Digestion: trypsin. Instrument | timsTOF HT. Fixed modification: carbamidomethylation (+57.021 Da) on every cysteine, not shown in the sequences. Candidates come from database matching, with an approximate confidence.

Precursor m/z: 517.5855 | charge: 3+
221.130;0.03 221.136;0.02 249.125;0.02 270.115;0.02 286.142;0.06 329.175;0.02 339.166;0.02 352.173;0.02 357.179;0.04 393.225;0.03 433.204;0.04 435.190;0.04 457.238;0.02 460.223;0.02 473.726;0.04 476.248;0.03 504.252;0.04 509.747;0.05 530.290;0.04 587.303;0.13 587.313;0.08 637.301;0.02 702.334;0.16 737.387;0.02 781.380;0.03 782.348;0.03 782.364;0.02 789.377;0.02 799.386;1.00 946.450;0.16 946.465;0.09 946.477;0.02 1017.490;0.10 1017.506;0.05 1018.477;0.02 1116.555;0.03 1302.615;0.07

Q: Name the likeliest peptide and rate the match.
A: {"TFADVAFPDGHAFR": "very high, 99%"}

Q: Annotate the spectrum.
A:
393.225  y3+
530.290  y4+
587.303  y5+
702.334  y6+
799.386  y7+
946.450  y8+
473.726  y8++
1017.490  y9+
1116.555  y10+
1302.615  y12+
249.125  b2+
435.190  b4+
781.380  y7-H2O+
782.364  y7-NH3+
221.130  a2+
286.142  int. ADV
357.179  int. ADVA

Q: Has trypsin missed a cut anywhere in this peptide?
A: Count: 0.

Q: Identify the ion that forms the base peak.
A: m/z: 799.386 | Ion: y7+ | Description: the last 7 residues (PDGHAFR), charge 1+

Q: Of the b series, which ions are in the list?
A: b2 and b4.

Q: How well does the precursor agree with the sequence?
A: The m/z should be 517.5844 in theory, so the error is +2.1 ppm.